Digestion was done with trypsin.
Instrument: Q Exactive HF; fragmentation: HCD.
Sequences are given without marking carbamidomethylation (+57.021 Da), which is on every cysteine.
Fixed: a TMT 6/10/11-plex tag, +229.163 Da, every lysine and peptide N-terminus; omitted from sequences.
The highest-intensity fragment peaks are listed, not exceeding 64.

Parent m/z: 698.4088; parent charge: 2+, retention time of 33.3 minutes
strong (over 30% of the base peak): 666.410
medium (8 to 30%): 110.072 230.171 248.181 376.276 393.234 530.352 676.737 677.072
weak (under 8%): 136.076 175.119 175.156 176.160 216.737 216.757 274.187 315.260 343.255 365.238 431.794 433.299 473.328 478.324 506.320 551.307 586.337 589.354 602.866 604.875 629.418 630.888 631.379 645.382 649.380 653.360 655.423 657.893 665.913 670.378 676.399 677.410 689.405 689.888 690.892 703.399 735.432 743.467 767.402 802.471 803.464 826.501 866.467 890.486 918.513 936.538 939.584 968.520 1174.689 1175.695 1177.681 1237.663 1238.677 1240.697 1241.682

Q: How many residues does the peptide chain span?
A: 8 residues in total.

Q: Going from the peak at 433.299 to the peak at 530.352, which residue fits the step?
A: Gap: 97.053 | Match: proline (P) | Residue mass: 97.053

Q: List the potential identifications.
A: YLM[Oxidation]NVPGK, probability 0.99

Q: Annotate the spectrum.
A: [(136.076, "immonium Y"), (230.171, "intact tag"), (365.238, "a1"), (376.276, "y1"), (393.234, "b1"), (433.299, "y2"), (478.324, "a2"), (506.320, "b2"), (530.352, "y3"), (589.354, "b3-CH4SO"), (629.418, "y4"), (653.360, "b3"), (666.410, "prec-CH4SO^2"), (689.405, "prec-H2O^2"), (689.888, "prec-NH3^2"), (703.399, "b4-CH4SO"), (743.467, "y5"), (767.402, "b4"), (802.471, "b5-CH4SO"), (826.501, "y6-CH4SO"), (866.467, "b5"), (890.486, "y6"), (939.584, "y7-CH4SO")]

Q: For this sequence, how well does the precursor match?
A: Computed m/z 698.4072, giving +2.4 ppm error.

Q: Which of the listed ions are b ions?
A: b1, b2, b3, b4 and b5.

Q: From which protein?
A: Protein FAM234A (Fam234a, Q5M7W6), residues 330 to 337 (other genes whose proteins hold it: 1).